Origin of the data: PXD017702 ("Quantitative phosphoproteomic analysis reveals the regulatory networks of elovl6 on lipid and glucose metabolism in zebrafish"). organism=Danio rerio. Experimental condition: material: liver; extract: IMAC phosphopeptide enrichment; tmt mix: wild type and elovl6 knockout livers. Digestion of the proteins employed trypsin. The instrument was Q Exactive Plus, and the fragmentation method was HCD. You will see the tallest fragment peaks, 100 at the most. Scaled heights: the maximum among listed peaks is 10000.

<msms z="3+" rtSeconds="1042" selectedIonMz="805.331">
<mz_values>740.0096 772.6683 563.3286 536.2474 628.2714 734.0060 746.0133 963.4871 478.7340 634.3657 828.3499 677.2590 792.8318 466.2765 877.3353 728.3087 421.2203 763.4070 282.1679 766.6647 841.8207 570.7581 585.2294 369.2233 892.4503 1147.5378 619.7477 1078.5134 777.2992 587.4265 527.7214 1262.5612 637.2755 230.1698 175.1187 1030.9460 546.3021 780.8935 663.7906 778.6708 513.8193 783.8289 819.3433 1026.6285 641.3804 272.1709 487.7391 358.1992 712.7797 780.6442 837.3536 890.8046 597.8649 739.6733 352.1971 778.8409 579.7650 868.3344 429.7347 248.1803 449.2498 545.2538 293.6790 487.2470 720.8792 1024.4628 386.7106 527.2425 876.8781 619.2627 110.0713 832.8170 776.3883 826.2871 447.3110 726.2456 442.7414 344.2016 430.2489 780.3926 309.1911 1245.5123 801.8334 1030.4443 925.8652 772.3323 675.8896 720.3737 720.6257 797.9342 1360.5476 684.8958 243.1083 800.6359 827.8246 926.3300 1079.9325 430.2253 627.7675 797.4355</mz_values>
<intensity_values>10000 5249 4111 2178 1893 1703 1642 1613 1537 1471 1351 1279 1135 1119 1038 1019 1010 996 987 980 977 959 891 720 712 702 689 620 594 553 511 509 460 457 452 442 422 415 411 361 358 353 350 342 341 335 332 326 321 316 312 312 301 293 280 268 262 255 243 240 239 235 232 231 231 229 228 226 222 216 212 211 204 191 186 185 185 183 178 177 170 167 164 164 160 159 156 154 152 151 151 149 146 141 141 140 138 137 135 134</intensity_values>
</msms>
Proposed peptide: [+229.1629]-AEREGS[+79.9663]DDS[+79.9663]DAEEAPPPPR
Certainty: 99%
Elemental formula: C89[13C]4H147N26[15N]O44P2 | Calculated monoisotopic mass: 2412.9675 Da | Explained intensity: 49% | Backbone bonds with an ion: 16 of 18 | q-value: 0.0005 | Stretches of unproven order: A1-E2, S6-D7
Peak assignments:
- 175.12: y(1)+
- 230.17: whole tag
- 272.17: y(2)+
- 282.17: y(5)++
- 293.68: b(3)++
- 352.20: y(3)-NH3+
- 358.20: b(4)++
- 369.22: y(3)+
- 386.71: b(5)++
- 421.22: b(6)-H3PO4++
- 430.25: b(2)+
- 449.25: y(4)-NH3+
- 466.28: y(4)+
- 478.73: b(7)-H3PO4++
- 527.72: b(7)++
- 536.25: b(8)-H3PO4++
- 546.30: y(5)-NH3+
- 563.33: y(5)+
- 619.75: b(9)-H3PO4++
- 634.37: y(6)+
- 677.26: b(10)-H3PO4++
- 712.78: b(11)-H3PO4++
- 726.25: b(10)++
- 763.41: y(7)+
- 772.67: p-H3PO4+++
- 777.30: b(12)-H3PO4++
- 826.29: b(12)++
- 841.82: b(13)-H3PO4++
- 877.34: b(14)-H3PO4++
- 890.80: b(13)++
- 892.45: y(8)+
- 925.87: b(15)-H3PO4++
- 926.33: b(14)++
- 963.49: y(9)+
- 1078.51: y(10)+
- 1147.54: y(11)-H3PO4+
- 1245.51: y(11)+
- 1262.56: y(12)-H3PO4+
- 1360.55: y(12)+